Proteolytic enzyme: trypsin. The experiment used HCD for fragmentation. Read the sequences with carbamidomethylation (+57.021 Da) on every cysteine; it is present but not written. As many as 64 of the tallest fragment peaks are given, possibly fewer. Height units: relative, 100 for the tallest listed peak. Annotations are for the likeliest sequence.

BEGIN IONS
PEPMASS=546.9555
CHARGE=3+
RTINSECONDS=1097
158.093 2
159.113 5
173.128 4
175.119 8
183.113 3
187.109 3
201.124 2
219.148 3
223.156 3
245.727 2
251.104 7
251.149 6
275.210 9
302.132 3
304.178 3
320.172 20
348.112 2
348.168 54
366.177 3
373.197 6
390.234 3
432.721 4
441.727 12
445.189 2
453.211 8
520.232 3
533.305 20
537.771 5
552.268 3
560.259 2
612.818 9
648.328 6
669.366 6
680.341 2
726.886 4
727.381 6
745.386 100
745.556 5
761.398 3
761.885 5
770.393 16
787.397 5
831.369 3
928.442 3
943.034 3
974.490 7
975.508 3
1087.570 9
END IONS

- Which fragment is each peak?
  275.210: y2 +KK; 390.234: y3 +D; 974.490: y8; 1087.570: y9 +I; 612.818: y10(2+) +H; 669.366: y11(2+) +I; 726.886: y12(2+) +D; 770.393: y13(2+) +S; 187.109: b2 +VS; 302.132: b3 +D; 552.268: b5 +IH; 761.885: y13-NH3(2+); 761.398: b7-H2O; 560.259: b10-NH3(2+); 159.113: a2; 366.177: internal DIH; 453.211: internal SDIH; 727.381: y12(2+) 13C

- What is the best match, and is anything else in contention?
  * VSDIHINENNIDKK [99%]

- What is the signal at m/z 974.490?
  Identity of m/z 974.490: y8 - the last 8 residues (NENNIDKK), charge 1+.